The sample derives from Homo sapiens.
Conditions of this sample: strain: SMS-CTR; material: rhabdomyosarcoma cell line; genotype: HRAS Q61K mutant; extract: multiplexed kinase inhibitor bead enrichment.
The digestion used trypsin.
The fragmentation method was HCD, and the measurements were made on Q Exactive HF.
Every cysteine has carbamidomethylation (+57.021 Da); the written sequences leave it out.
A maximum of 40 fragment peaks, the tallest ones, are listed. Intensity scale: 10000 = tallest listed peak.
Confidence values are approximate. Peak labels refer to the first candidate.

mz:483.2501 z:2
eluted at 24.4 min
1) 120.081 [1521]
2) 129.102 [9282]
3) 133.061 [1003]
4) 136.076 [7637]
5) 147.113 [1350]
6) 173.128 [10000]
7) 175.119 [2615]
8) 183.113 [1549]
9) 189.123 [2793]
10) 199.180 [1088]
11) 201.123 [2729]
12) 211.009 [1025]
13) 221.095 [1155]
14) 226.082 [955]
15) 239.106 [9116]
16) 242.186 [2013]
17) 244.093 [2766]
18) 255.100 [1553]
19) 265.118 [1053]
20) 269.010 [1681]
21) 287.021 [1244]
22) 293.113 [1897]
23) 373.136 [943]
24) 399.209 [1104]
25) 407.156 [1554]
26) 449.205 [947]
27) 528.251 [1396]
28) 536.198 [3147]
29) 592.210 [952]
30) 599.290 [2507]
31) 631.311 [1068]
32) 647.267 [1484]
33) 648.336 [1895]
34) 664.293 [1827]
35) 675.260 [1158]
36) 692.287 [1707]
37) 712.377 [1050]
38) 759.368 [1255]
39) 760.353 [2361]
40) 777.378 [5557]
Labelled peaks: 136.076 immonium Y; 189.123 y2; 242.186 b2; 373.136 ENE internal; 407.156 YEN internal; 536.198 YENE internal; 631.311 b5-17; 648.336 b5; 759.368 b6-18; 760.353 b6-17; 777.378 b6
Shortlist:
1) LKYENEVA	50%